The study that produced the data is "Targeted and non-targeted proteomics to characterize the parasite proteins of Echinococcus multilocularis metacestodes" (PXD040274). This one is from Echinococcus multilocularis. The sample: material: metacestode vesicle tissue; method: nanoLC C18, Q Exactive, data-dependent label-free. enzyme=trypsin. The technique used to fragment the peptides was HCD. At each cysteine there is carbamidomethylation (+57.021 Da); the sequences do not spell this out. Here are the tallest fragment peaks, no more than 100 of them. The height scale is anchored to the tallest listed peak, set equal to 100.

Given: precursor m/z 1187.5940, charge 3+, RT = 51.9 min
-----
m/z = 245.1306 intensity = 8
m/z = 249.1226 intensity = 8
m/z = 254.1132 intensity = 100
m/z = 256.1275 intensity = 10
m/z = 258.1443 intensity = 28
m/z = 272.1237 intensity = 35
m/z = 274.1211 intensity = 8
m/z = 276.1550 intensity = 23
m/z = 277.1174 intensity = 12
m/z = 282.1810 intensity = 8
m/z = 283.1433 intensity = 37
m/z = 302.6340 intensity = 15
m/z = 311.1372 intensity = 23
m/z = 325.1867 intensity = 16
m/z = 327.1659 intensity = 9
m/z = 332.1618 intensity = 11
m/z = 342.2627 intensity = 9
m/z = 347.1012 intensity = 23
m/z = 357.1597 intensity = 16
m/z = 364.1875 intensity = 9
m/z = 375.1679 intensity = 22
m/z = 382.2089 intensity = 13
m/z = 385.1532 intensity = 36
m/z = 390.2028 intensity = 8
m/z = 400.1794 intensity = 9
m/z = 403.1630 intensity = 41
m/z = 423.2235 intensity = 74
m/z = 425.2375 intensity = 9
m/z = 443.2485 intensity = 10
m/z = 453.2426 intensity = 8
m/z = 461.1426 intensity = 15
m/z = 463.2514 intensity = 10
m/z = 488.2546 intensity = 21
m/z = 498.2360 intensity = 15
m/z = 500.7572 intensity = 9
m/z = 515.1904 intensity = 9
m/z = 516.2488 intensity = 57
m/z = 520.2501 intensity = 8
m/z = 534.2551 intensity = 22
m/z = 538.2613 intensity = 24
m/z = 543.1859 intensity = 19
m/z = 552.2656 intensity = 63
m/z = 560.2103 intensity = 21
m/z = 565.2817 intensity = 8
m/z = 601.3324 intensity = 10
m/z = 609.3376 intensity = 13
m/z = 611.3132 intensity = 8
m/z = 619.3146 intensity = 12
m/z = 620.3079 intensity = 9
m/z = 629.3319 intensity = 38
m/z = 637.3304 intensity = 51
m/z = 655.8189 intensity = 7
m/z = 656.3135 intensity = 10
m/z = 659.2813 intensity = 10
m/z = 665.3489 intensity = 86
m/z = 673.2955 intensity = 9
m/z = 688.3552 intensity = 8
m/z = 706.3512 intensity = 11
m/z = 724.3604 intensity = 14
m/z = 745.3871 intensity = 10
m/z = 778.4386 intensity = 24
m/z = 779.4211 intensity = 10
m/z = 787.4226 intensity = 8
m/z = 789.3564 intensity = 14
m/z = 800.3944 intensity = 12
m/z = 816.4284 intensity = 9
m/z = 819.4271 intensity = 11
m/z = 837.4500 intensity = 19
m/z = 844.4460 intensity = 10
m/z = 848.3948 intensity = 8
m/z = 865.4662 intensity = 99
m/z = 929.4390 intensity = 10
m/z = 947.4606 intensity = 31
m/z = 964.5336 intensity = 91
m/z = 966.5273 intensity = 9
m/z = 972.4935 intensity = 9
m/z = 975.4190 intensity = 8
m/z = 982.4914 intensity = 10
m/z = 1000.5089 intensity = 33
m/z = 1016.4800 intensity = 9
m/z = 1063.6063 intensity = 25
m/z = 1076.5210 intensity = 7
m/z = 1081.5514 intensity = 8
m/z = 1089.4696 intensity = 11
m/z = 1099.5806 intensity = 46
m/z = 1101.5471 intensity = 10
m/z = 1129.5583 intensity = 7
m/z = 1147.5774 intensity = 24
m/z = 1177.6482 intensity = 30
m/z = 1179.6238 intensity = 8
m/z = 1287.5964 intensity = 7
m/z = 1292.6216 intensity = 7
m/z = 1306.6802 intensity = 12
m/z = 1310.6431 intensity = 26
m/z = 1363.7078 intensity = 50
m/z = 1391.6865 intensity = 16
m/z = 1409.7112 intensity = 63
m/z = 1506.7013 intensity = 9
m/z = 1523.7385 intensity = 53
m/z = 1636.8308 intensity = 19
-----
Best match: FYPSAGPQVSLYVPSSMLICGENVVSILEFEK, probability 99%
Modified residues: only the fixed ones; Monoisotopic mass: 3559.7619 Da; Mass error: -0.5 ppm; Share of listed intensity explained: 67%; Source protein: Beta-galactosidase (EmuJ_000741700, A0A068Y5S4); Residues: 624-655; Organism: Echinococcus multilocularis
Ions assigned:
int ML	245.13
int EF-CO	249.12
int PSS-H2O	254.11
int PSA	256.13
y2-H2O	258.14
int PSS	272.12
int IC	274.12
y2	276.16
int EF	277.12
a2	283.14
b2	311.14
int PQV	325.19
int SML	332.16
int CGE	347.10
int SLY	364.19
int GPQV	382.21
int LEF	390.20
int GENV	400.18
int PSSM	403.16
y3	423.22
int SILE	443.25
int CGEN	461.14
int VSLY	463.25
int PSSML	516.25
y4-H2O	534.26
int PSAGPQ	538.26
y4	552.27
int PSSMLI	629.33
y5	665.35
y6	778.44
b8	848.39
y7	865.47
b9	947.46
y8	964.53
b10-H2O	1016.48
y9	1063.61
b11-H2O	1129.56
b11	1147.58
y10	1177.65
b12-H2O	1292.62
y11	1306.68
b12	1310.64
y12	1363.71
b13-H2O	1391.69
b13	1409.71
y13-NH3	1506.70
y13	1523.74
y14	1636.83